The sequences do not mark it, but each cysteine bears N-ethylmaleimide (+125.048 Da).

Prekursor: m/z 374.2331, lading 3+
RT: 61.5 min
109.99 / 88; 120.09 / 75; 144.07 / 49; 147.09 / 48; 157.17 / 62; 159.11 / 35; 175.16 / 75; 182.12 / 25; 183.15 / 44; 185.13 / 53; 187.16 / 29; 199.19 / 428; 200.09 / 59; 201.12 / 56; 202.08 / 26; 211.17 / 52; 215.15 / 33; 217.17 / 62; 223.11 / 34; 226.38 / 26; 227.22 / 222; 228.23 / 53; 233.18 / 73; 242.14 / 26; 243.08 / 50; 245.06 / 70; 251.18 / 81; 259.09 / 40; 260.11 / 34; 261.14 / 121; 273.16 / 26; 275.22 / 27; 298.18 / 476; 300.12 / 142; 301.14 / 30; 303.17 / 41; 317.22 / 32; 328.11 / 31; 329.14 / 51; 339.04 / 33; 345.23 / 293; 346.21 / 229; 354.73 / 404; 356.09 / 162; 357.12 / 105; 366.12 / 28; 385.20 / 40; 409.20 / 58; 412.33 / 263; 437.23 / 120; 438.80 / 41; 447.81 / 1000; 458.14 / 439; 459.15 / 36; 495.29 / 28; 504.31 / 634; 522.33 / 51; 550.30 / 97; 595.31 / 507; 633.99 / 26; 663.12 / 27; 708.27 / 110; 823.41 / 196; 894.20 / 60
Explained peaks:
175.16 → y1
345.23 → y3
458.14 → y4
595.31 → y5
708.27 → y6
354.73 → y6^2
823.41 → y7
412.33 → y7^2
447.81 → y8^2
504.31 → y9^2
227.22 → b2
199.19 → a2 or y5^3
298.18 → b3 or y5^2
109.99 → Imm-H
459.15 → y4 isotope
Proposed peptide: ILADIHIGLR
Match probability: 0.99
Molecular formula: C51H89N15O13
Calculated monoisotopic mass: 1119.6764 Da
Precursor mass error: +0.9 ppm
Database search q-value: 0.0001
Precursor neutral mass: 1119.677 Da
Order taken from the database: G8-L9

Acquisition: Protease: trypsin. Acquisition: HCD on Orbitrap Fusion Lumos. Fragment tolerance: 0.5 m/z.